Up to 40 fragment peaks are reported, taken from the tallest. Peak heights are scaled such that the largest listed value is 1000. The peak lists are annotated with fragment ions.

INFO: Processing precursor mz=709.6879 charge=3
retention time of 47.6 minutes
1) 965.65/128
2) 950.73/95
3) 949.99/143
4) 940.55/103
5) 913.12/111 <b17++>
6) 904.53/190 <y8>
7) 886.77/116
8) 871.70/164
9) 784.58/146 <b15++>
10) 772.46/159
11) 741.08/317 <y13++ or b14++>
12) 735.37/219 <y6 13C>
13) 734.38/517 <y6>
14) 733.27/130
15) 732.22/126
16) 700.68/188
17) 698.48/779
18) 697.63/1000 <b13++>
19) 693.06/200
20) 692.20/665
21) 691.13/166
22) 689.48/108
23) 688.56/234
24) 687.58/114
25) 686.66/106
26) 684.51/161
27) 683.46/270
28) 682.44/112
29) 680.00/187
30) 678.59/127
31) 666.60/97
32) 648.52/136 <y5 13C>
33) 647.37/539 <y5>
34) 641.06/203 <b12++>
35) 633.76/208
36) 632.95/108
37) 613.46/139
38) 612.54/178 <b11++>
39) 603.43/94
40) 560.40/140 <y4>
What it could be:
#1 LHSPIVLM[Oxidation]DNSGLSSEQQR - good
PTMs: oxidation on M8
Precursor error: -0.4 ppm
Intensity explained: 41%
Precursor neutral mass: 2126.042 Da

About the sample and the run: Species: Clostridioides difficile 050-P50-2011. Experimental condition: material: cells (cytoplasmic proteome); genotype: wild type; treatment: low iron; dose: 0.2 µM iron; time: exponential growth phase; medium: Clostridium difficile minimal medium (CDMM). Proteolytic enzyme: trypsin. Spectra from LTQ Orbitrap Elite, fragmentation method CID. Fragments were measured at unit resolution, so match them within 0.5 m/z.